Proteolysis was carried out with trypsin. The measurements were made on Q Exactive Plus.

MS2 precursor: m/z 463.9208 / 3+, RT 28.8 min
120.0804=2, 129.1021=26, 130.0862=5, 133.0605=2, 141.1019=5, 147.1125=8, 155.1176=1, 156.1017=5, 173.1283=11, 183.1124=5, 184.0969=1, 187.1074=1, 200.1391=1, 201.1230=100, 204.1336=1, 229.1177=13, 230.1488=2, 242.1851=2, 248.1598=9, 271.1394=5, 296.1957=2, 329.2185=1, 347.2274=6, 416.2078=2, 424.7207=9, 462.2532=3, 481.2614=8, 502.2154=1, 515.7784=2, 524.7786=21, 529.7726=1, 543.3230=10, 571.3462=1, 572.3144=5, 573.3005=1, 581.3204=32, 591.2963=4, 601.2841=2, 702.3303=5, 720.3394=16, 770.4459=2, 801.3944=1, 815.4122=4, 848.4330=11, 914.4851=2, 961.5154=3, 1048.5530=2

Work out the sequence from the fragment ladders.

The precursor at m/z 463.9208, charge 3+, has a neutral mass of 1388.741 Da.

We read the y series from the C-terminus, starting from water plus a proton (19.018):
y1 147.1125: +128.0947 = K
y2 248.1598: +101.0473 = T
y3 347.2274: +99.0676 = V
y4 462.2532: +115.0258 = D
y5 591.2963: +129.0431 = E
y6 720.3394: +129.0431 = E
y7 848.4330: +128.0936 = K
y8 961.5154: +113.0824 = L/I
y9 1048.5530: +87.0376 = S
Subtract the last y ion from the whole peptide (MH+): 341.19 = residues not identified by this step

Result: [341.19 Da]SLKEEDVTK, incomplete where a mass is shown. L stands for leucine or isoleucine, which have the same mass.

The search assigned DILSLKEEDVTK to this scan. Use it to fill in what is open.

341.19 = DIL (calculated 341.195)
Peptide mass: 1388.740 Da (calculated).

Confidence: high, 99%
Assignments: {"a2": 201.1230, "y10 2+": 581.3204, "y1-H2O": 129.1021, "y9 2+": 524.7786, "y6": 720.3394, "b2": 229.1177, "y7": 848.4330, "y2": 248.1598, "y7 2+": 424.7207, "y1": 147.1125, "y8 2+": 481.2614, "y3": 347.2274, "y10-H2O 2+": 572.3144, "y6-H2O": 702.3303, "y1-NH3": 130.0862, "y5": 591.2963, "y8": 961.5154, "y4": 462.2532, "int(LK)": 242.1851, "y7-NH3 2+": 416.2078, "y9": 1048.5530, "y9-H2O 2+": 515.7784, "y2-H2O": 230.1488, "int(KEED)": 502.2154, "y3-H2O": 329.2185}